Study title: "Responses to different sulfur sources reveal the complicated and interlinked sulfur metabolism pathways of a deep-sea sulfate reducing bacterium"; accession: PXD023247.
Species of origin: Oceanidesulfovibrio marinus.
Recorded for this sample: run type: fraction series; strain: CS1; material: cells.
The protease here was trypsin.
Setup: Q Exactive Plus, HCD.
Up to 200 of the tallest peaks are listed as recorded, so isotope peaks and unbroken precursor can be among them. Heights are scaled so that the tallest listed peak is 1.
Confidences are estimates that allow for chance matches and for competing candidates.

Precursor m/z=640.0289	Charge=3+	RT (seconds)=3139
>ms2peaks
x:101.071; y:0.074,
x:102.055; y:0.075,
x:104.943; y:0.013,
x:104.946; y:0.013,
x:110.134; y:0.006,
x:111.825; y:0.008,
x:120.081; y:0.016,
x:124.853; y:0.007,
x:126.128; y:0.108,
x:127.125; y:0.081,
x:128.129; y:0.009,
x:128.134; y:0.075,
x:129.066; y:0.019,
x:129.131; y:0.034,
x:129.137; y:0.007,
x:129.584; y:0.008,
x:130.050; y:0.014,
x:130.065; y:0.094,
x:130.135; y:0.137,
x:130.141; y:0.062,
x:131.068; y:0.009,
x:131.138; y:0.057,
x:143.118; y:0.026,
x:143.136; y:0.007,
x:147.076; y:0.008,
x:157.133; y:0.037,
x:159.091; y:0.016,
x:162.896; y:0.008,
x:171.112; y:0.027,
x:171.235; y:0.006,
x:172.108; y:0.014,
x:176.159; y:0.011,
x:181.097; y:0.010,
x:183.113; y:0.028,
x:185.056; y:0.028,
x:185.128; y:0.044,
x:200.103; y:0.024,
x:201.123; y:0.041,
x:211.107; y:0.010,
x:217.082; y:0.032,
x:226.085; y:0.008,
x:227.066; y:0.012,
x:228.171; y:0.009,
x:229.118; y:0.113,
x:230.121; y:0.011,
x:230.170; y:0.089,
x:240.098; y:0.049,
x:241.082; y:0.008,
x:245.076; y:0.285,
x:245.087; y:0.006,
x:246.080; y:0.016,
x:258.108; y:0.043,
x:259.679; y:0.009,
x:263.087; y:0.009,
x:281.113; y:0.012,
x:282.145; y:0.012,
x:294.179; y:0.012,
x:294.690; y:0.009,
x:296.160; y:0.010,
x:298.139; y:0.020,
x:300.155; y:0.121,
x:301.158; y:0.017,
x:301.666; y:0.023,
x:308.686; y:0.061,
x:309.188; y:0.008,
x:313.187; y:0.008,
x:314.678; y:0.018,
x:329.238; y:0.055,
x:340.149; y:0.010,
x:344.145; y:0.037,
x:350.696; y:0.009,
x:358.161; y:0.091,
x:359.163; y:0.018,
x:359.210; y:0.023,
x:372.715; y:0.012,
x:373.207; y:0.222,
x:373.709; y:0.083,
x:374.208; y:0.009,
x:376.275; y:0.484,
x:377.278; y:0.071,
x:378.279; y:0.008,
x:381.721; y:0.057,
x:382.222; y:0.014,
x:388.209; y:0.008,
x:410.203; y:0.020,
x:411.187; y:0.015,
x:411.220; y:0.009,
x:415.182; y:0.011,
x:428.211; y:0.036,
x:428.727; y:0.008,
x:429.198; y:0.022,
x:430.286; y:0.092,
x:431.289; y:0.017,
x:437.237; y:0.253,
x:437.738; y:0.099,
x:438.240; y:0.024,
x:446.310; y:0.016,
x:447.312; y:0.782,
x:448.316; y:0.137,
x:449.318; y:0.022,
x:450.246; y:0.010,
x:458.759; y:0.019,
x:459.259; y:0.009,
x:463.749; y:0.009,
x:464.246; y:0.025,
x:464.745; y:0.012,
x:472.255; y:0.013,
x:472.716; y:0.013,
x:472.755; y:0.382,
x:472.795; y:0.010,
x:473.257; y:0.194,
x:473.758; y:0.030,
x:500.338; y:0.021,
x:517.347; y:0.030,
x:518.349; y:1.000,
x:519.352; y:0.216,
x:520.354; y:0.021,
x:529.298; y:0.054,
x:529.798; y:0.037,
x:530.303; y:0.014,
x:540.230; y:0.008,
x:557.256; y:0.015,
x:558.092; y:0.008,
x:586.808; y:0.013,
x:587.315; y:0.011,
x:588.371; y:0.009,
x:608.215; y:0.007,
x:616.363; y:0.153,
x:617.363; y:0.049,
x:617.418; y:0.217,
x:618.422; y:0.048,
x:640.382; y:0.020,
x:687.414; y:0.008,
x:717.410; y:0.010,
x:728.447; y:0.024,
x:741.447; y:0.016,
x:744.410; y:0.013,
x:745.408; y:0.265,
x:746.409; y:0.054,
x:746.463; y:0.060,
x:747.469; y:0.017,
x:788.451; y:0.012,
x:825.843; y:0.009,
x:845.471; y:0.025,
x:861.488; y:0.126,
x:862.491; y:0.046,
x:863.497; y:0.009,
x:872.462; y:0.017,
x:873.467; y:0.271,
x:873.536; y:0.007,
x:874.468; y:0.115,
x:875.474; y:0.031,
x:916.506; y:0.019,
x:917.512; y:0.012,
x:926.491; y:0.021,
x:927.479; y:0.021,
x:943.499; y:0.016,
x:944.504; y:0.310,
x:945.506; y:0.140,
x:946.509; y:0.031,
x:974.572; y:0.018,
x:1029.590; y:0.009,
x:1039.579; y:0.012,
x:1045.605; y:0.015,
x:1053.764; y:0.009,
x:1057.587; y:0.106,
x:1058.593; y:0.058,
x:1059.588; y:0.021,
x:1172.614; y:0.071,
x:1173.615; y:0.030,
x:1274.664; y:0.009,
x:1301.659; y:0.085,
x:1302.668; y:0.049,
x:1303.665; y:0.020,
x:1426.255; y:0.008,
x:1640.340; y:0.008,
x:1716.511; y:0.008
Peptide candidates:
  [TMT6plex]-VTWEQALDEVAAK[TMT6plex] (very strong)
Calculated mass: 1917.0613 Da
Backbone bonds with an ion: 12 of 12
Neutral mass: 1917.065 Da
Annotation:
m/z 376.275: y(1) +K[TMT6plex]
m/z 447.312: y(2) +A
m/z 518.349: y(3) +A
m/z 259.679: y(3) 2+
m/z 617.418: y(4) +V
m/z 746.463: y(5) +E
m/z 861.488: y(6) +D
m/z 974.572: y(7) +L
m/z 1045.605: y(8) +A
m/z 329.238: b(1) +[TMT6plex]-V
m/z 430.286: b(2) +T
m/z 616.363: b(3) +W
m/z 745.408: b(4) +E
m/z 873.467: b(5) +Q
m/z 944.504: b(6) +A
m/z 1057.587: b(7) +L
m/z 1172.614: b(8) +D
m/z 1301.659: b(9) +E
m/z 500.338: y(3)-H2O
m/z 728.447: y(5)-H2O
m/z 926.491: b(6)-H2O
m/z 927.479: b(6)-NH3
m/z 1039.579: b(7)-H2O
m/z 588.371: a(3)
m/z 717.410: a(4)
m/z 845.471: a(5)
m/z 916.506: a(6)
m/z 1029.590: a(7)
m/z 143.118: internal VA-CO
m/z 157.133: internal AL-CO
m/z 171.112: internal VA
m/z 172.108: internal QA-CO
m/z 185.128: internal AL
m/z 200.103: internal QA
m/z 201.123: internal LD-CO
m/z 217.082: internal DE-CO
m/z 227.066: internal DE-H2O
m/z 229.118: internal LD
m/z 240.098: internal EQ-H2O
m/z 245.076: internal DE
m/z 258.108: internal EQ
m/z 300.155: internal ALD
m/z 313.187: internal QAL
m/z 340.149: internal LDE-H2O
m/z 344.145: internal DEV
m/z 358.161: internal LDE
m/z 415.182: internal DEVA
m/z 428.211: internal QALD
m/z 429.198: internal ALDE
m/z 101.071: immonium Q
m/z 102.055: immonium E
m/z 159.091: immonium W
m/z 230.170: intact tag
m/z 126.128: reporter ion
m/z 127.125: reporter ion
m/z 128.129: reporter ion
m/z 128.134: reporter ion
m/z 129.131: reporter ion
m/z 129.137: reporter ion
m/z 130.135: reporter ion
m/z 130.141: reporter ion
m/z 131.138: reporter ion
m/z 230.121: internal LD M+1
m/z 246.080: internal DE M+1
m/z 301.158: internal ALD M+1
m/z 359.163: internal LDE M+1
m/z 377.278: y(1) M+1
m/z 378.279: y(1) M+2
m/z 431.289: b(2) M+1
m/z 448.316: y(2) M+1
m/z 449.318: y(2) M+2
m/z 519.352: y(3) M+1
m/z 520.354: y(3) M+2
m/z 617.363: b(3) M+1
m/z 618.422: y(4) M+1
m/z 746.409: b(4) M+1
m/z 747.469: y(5) M+1
m/z 862.491: y(6) M+1
m/z 863.497: y(6) M+2
m/z 874.468: b(5) M+1
m/z 875.474: b(5) M+2
m/z 917.512: a(6) M+1
m/z 945.506: b(6) M+1
m/z 946.509: b(6) M+2
m/z 1058.593: b(7) M+1
m/z 1059.588: b(7) M+2
m/z 1173.615: b(8) M+1
m/z 1302.668: b(9) M+1
m/z 1303.665: b(9) M+2